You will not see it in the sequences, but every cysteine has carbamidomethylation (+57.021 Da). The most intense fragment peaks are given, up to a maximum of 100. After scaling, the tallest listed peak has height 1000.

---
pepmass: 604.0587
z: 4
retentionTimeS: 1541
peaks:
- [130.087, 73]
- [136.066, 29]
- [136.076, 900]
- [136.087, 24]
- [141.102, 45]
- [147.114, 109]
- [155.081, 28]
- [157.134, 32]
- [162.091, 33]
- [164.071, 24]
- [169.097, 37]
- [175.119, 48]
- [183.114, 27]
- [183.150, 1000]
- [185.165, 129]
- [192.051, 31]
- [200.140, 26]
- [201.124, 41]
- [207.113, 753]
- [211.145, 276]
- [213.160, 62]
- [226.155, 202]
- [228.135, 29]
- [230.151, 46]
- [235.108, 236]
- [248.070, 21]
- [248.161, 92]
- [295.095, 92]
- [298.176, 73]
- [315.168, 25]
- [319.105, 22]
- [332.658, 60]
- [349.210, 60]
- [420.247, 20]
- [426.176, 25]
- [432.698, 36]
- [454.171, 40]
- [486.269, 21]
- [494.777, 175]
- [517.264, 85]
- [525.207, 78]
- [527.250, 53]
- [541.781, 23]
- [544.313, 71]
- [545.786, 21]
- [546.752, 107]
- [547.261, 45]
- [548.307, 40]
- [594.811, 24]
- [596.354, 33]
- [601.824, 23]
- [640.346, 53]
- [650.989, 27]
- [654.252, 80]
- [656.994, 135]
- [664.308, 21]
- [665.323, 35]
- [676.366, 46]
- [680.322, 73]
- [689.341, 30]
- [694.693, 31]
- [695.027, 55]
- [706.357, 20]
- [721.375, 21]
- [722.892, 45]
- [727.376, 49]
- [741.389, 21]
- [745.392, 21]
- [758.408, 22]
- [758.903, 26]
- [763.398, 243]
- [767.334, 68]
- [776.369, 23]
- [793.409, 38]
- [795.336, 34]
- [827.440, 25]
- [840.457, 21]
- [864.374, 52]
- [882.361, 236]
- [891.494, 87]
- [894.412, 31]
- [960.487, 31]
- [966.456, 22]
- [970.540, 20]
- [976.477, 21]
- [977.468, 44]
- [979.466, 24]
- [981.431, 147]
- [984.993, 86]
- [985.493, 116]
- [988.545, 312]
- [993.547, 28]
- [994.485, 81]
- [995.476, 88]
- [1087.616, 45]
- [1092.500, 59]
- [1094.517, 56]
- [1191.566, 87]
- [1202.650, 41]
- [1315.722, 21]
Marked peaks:
130.087 y(1)-17
136.076 imm. Y
141.102 internal AP-28
147.114 y(1)
169.097 internal AP
183.114 internal IS-18
183.150 internal PI-28
201.124 internal IS
207.113 a(2)
211.145 internal PI
226.155 internal PK
230.151 y(2)-18
235.108 b(2)
248.161 y(2)
298.176 internal PIS
315.168 internal ISGG
349.210 y(3)
420.247 y(4)
486.269 y(9)-17^2
494.777 y(9)^2
527.250 internal PISGGD
544.313 y(10)^2
548.307 y(5)
601.824 y(11)^2
640.346 internal PKSQQA
656.994 y(19)^3
665.323 b(19)^3
676.366 y(6)
694.693 y(20)^3
695.027 y(20)^3 isotope
722.892 y(13)^2
745.392 y(7)-18
758.408 y(14)^2
758.903 y(14)^2 isotope
763.398 y(7)
891.494 y(8)
970.540 y(9)-18
976.477 y(19)-17^2
984.993 y(19)^2
985.493 y(19)^2 isotope
988.545 y(9)
1087.616 y(10)
1202.650 y(11)
1315.722 y(12)
Peptide call: YAPISGGDHAEIDVPKSQQATTK
How sure: 0.99
Other possibilities: none in contention
Molecular formula: C104H165N29O37 | Monoisotopic mass: 2412.1921 Da | Precursor error: +5.6 ppm | Backbone bonds with an ion: 17 of 22 | From protein: Tenascin (Tnc, Q80YX1) | Protein's organism: Mus musculus | Precursor neutral mass: 2412.206 Da | Order not shown by the fragments: Y1-A2, S5-H9

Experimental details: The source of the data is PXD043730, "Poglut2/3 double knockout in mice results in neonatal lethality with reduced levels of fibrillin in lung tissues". Species of origin: Mus musculus. The digesting enzyme was trypsin. The fragmentation method was HCD, and the measurements were made on Q Exactive.